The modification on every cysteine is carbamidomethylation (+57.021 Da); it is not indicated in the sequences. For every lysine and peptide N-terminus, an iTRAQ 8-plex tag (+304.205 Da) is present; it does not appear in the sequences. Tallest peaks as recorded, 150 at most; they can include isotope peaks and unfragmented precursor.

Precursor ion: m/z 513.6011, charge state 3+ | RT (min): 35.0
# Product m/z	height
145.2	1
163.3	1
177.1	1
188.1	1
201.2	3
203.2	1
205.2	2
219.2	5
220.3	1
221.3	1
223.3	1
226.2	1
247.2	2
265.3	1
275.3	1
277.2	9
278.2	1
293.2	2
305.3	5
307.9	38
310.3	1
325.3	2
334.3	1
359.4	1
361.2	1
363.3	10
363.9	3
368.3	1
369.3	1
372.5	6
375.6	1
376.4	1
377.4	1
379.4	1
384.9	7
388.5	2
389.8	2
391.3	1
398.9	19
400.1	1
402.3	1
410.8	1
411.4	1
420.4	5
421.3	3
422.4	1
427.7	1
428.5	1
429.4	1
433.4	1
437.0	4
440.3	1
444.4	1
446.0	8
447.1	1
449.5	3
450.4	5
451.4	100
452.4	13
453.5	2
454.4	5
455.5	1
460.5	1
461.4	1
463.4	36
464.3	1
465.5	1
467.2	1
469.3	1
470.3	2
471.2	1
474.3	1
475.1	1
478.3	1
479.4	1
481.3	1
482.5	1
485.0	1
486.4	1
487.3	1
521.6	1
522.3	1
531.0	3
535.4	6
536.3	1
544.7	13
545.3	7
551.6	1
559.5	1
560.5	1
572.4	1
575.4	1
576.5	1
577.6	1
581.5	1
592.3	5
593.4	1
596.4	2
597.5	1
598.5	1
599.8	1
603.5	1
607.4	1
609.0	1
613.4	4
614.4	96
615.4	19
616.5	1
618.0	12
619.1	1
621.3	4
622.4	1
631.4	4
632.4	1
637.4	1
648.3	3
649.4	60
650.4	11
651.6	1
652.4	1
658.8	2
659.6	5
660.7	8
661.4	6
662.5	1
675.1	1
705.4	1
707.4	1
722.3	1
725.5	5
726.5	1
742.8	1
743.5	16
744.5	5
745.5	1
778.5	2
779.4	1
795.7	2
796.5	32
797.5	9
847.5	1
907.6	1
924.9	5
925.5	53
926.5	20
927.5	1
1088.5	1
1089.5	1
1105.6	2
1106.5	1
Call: DDGGFEYK
Estimated probability: 99%
PTMs: only the fixed ones | Formula: C55[13C]14H103N15[15N]2O22 | Theoretical neutral mass: 1537.7874 Da | Protein: Coatomer subunit gamma-2 (Copg2, D4ABY2) | Observed mass: 1537.781 Da | Stretches of unproven order: none
Peak identities: 451.4 = y1, 614.4 = y2, 649.4 = b4, 925.5 = b6, 307.9 = y2++, 463.4 = b6++, 796.5 = b5, 926.5 = b6 isotope, 615.4 = y2 isotope, 398.9 = b5++, 743.5 = y3, 452.4 = y1 isotope, 544.7 = b7++, 650.4 = b4 isotope, 797.5 = b5 isotope, 446.0 = y4++, 372.5 = y3++, 535.4 = b2, 725.5 = y3-H2O, 420.4 = b1, 744.5 = y3 isotope, 592.3 = b3, 454.4 = b6-H2O++, 631.4 = b4-H2O, 437.0 = y4-H2O++, 389.8 = b5-H2O++, 325.3 = b4++, 726.5 = y3-H2O isotope, 632.4 = b4-H2O isotope, 593.4 = b3 isotope, 536.3 = b2 isotope

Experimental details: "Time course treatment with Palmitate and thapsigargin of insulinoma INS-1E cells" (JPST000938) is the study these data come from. Sample organism: Rattus rattus. Experimental condition: material: INS-1E insulinoma cells; strain: INS-1E. Proteins were digested with trypsin. Fragmentation by CID; spectra measured on LTQ Orbitrap Velos. Fragment masses are of low resolution, good to about 0.5 m/z.